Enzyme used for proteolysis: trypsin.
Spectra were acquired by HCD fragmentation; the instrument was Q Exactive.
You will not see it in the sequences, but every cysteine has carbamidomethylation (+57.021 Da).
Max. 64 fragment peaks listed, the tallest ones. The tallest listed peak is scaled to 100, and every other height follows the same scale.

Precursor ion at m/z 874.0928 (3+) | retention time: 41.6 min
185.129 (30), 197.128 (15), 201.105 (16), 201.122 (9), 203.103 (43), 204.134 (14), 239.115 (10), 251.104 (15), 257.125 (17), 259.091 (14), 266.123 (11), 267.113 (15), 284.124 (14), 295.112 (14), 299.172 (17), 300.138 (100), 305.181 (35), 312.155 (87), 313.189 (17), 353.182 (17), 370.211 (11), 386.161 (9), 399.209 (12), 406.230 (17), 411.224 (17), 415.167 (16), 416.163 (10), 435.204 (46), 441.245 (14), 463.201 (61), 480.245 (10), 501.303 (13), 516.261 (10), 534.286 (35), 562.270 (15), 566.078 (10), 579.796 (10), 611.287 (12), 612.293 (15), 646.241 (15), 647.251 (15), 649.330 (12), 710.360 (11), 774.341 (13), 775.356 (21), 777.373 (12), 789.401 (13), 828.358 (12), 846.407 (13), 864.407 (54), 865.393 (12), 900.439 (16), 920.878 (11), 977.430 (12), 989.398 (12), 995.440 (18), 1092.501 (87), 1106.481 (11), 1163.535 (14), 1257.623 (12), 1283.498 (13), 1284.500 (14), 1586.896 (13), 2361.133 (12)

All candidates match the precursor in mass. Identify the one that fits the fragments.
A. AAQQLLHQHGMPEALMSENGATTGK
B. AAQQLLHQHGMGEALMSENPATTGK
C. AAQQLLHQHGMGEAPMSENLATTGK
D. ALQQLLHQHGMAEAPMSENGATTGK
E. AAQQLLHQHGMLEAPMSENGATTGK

(D)
Matched b and y ions by option: 7 for A, 3 for B, 3 for C, 13 for D and 9 for E.

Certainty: 0.99
Fragment ions: b2 = 185.129 | y2 = 204.134 | int(APM) = 300.138 | y3 = 305.181 | b3 = 313.189 | int(LQQ) = 370.211 | y4 = 406.230 | b4 = 441.245 | y6 = 534.286 | y8 = 777.373 | y9 = 864.407 | y19^2 = 977.430 | y10 = 995.440 | y11 = 1092.501 | y12 = 1163.535